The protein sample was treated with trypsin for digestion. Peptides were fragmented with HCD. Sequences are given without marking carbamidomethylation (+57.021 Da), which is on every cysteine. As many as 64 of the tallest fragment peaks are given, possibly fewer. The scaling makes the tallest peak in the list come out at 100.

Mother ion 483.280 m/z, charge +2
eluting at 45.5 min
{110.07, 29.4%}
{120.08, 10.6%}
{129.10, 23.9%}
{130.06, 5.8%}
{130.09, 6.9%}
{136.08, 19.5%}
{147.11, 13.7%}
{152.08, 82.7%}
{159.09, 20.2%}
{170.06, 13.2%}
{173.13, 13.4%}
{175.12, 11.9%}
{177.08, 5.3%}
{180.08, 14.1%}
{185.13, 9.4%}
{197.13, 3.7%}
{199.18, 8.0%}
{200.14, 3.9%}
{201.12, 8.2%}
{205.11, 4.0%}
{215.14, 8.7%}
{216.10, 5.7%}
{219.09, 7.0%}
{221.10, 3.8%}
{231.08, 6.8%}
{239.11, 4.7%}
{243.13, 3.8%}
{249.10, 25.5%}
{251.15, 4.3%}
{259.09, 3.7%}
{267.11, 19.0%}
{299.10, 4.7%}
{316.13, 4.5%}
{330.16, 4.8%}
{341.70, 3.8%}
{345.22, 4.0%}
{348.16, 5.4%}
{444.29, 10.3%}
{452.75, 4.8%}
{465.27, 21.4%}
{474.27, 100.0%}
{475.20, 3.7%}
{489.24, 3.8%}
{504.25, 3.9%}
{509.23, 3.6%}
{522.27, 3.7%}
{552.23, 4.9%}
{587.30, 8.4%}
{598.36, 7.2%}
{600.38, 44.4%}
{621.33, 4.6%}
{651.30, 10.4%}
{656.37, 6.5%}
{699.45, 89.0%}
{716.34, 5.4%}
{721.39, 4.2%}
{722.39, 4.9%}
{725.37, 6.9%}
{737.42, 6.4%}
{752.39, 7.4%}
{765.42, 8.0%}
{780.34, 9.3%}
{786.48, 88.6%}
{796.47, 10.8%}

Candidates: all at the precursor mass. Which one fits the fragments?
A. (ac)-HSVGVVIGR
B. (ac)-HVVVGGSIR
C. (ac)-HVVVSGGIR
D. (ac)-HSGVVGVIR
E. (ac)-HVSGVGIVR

It is A, (ac)-HSVGVVIGR. For the b and y ions, the match counts are 10 for A, 3 for B, 5 for C, 7 for D and 6 for E.

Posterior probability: 99%
Matched peaks: 474.27 is parent-H2O++; 699.45 is y7; 786.48 is y8; 152.08 is a1; 600.38 is y6; 110.07 is immonium H; 249.10 is b2-H2O; 267.11 is b2; 180.08 is b1; 175.12 is y1; 444.29 is y4; 348.16 is b3-H2O; 239.11 is a2; 621.33 is b6; 345.22 is y3; 504.25 is b5-H2O; 522.27 is b5